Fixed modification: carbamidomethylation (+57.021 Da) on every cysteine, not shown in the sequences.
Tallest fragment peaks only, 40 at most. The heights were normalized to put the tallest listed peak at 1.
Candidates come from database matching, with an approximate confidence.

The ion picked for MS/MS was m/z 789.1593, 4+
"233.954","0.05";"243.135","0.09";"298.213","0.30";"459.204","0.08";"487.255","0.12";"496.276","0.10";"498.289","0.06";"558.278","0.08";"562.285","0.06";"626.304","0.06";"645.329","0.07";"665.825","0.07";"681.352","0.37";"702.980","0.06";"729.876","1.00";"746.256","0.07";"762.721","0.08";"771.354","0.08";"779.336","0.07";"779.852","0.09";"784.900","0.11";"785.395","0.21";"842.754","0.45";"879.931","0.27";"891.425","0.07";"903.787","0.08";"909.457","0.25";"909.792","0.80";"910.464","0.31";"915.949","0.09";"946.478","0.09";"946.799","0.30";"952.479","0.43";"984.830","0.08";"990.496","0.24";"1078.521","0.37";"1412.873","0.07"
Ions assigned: {"681.352": "y12(2+)", "729.876": "y13(2+)", "879.931": "y16(2+)", "1078.521": "y20(2+)", "842.754": "y23(3+)", "909.457": "y25(3+)", "952.479": "y26(3+)", "298.213": "b3", "784.900": "y14-H2O(2+)", "785.395": "y14-NH3(2+)", "496.276": "b5-H2O", "243.135": "int. IE", "909.792": "y25(3+) M+1"}
Hits:
1. ALIESLNQKPQTAGDQPPPTDTTHATHRK at M+1	0.90
Explained intensity: 66%
Protein: DnaJ homolog subfamily B member 12 (DNAJB12, Q9NXW2)
Position in protein: 45-73
Precursor neutral mass: 3152.608 Da (M+1 peak)
Residues the ladder does not order: A1-I3, S5-L6, N7-K9, P10-A13, G14-Q16, P18-K29

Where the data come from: The sample material stems from Homo sapiens. Experimental condition: strain: U2OS; treatment: untreated; time: 0 h; extract: His10-SUMO-2 conjugate purification (denaturing). The protein sample was treated with trypsin for digestion. Ion dissociation was performed by HCD.